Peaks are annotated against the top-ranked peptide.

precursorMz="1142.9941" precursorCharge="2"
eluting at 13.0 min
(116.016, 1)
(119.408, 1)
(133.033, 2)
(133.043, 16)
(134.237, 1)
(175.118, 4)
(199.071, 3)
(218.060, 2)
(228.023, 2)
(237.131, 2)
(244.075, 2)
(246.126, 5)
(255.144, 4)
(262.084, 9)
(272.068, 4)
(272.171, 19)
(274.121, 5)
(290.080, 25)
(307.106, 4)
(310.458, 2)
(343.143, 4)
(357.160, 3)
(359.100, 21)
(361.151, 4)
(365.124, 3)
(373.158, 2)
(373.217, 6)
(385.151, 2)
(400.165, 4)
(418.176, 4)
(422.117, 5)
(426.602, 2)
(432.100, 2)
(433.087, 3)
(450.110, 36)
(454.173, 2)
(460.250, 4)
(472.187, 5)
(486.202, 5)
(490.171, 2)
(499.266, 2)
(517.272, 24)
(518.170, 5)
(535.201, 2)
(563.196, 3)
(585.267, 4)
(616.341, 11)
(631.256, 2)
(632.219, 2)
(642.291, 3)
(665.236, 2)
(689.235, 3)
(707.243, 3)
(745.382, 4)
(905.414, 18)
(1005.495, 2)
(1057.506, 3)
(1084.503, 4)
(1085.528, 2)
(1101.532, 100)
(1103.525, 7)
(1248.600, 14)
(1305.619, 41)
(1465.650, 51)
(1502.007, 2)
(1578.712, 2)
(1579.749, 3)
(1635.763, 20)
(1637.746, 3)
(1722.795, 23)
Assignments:
ion	m/z
y(1)+	175.118
y(2)+	272.171
y(3)+	373.217
y(4)+	460.250
y(5)+	517.272
y(6)+	616.341
y(7)+	745.382
y(8)+	905.414
y(10)+	1101.532
y(11)+	1248.600
y(12)+	1305.619
y(13)+	1465.650
y(15)+	1635.763
y(16)+	1722.795
b(2)+	290.080
b(3)+	450.110
b(4)+	563.196
b(6)+	707.243
y(2)-NH3+	255.144
y(5)-H2O+	499.266
y(10)-NH3+	1084.503
b(2)-H2O+	272.068
b(3)-H2O+	432.100
b(5)-H2O+	632.219
b(6)-H2O+	689.235
a(1)+	133.043
a(2)+	262.084
a(3)+	422.117
a(4)+	535.201
int. C(cam)G	218.060
int. C(cam)L-CO	246.126
int. C(cam)L	274.121
int. C(cam)LS-H2O	343.143
int. PVC(cam)	357.160
int. C(cam)LS	361.151
int. C(cam)GF	365.124
int. C(cam)LSG	418.176
int. PVC(cam)E	486.202
int. PVC(cam)EV	585.267
int. PVC(cam)EVG	642.291
Plausible peptides:
#1 C(cam)EC(cam)LSGLC(cam)GFPVC(cam)EVGSTPR (almost certain, 99%)
PTMs: carbamidomethylation on C1, carbamidomethylation on C3, carbamidomethylation on C8 and carbamidomethylation on C13
Chemical formula: C93H149N27O32S4
Calculated mass: 2283.9745 Da
Intensity explained: 84%
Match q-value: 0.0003
Neutral mass: 2283.974 Da

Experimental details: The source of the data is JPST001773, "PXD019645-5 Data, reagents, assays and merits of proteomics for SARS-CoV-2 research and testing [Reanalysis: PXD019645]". The peptides result from digestion with trypsin. The spectra were recorded on Orbitrap Fusion Lumos.